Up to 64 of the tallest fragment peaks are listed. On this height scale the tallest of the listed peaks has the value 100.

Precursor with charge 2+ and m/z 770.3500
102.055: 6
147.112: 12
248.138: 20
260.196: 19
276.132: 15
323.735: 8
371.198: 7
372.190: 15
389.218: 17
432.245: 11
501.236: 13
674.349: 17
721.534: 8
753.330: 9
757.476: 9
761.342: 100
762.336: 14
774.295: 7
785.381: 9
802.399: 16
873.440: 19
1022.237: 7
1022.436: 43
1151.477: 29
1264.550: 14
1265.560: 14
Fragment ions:
- precursor-H2O²⁺, 761.342
- y9, 1022.436
- y10, 1151.477
- a2, 248.138
- y2, 260.196
- y8, 873.440
- y6, 674.349
- b3, 389.218
- y7, 802.399
- b3-NH3, 372.190
- b2, 276.132
- y11 13C, 1265.560
- y11, 1264.550
- b4-NH3, 501.236
- y1, 147.112
- y4, 432.245
- y7-NH3, 785.381
- immonium E, 102.055
Peptide call: QFLEC(mmts)AQNQGDIK
Posterior probability: 0.99
Alternative assignments: none
Modified residues: methylthio (MMTS) blocking on C5
Calculated mass: 1538.6857 Da
Matched intensity: 85%
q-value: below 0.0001
Precursor neutral mass: 1538.685 Da
Order not shown by the fragments: Q1-F2, N8-Q9, G10-D11

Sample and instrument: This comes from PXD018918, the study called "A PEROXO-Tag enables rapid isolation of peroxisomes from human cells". Derived from Homo sapiens. Protease used: trypsin. The data come from Q Exactive HF-X.